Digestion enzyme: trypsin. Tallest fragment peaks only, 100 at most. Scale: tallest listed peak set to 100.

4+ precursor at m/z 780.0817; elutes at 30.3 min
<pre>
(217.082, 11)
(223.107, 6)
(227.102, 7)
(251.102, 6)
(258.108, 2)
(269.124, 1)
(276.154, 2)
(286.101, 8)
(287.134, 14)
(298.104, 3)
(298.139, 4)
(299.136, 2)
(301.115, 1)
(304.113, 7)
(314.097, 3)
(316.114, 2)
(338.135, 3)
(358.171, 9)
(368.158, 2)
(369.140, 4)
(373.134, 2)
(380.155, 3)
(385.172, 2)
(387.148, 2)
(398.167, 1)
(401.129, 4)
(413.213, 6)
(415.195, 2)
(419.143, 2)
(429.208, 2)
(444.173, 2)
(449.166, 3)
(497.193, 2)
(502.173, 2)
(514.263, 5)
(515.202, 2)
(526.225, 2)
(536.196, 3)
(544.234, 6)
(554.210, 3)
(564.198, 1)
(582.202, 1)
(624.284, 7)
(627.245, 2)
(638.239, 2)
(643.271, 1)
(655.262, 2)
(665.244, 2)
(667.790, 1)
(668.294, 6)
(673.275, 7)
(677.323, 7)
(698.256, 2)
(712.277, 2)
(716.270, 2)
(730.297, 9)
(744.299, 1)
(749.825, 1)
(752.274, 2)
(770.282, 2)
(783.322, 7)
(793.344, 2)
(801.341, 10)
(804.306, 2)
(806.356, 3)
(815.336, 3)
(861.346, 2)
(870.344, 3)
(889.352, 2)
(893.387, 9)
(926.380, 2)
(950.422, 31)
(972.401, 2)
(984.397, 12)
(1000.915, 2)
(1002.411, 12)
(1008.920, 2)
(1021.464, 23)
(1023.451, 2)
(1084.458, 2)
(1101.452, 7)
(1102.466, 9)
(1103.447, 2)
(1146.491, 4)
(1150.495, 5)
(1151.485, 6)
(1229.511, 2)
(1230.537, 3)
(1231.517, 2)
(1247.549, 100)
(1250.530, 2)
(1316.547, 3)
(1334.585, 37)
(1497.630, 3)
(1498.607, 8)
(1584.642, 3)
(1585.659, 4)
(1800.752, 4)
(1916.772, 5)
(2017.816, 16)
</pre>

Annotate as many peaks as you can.
1247.549 -> y11, 1334.585 -> y12, 950.422 -> y8, 1021.464 -> y9, 287.134 -> b3, 1002.411 -> b11, 984.397 -> b11-H2O, 217.082 -> internal TD, 801.341 -> b9, 358.171 -> b4, 893.387 -> y7, 730.297 -> b8, 286.101 -> internal TDS-H2O, 227.102 -> internal PE, 783.322 -> b9-H2O, 673.275 -> b7, 624.284 -> y11²⁺, 677.323 -> y5, 304.113 -> internal TDS, 413.213 -> y3, 544.234 -> b6, 223.107 -> internal SY-CO, 251.102 -> internal SY, 1150.495 -> y10, 514.263 -> y4, 298.139 -> internal PEA, 1800.752 -> y16, 806.356 -> y6, 870.344 -> b10-H2O, 338.135 -> internal SYS, 1497.630 -> y13, 1230.537 -> y11-NH3, 298.104 -> internal GEE-H2O, 387.148 -> internal AGEE, 712.277 -> b8-H2O, 368.158 -> internal THE, 526.225 -> b6-H2O, 385.172 -> internal SPEA, 373.134 -> internal GEEG, 655.262 -> b7-H2O, 316.114 -> internal GEE, 415.195 -> b5, 1084.458 -> b12-NH3, 276.154 -> y2, 1008.920 -> y18²⁺, 258.108 -> internal AGE, 398.167 -> b5-NH3, 269.124 -> b3-H2O, 667.790 -> y12²⁺

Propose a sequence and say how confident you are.
SAQAGEEGASNVTDSESYSPEAGSEYTHEK
Probability correct: 0.99

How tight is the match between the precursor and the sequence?
Referenced to the computed m/z of 780.0814, the error is +0.3 ppm.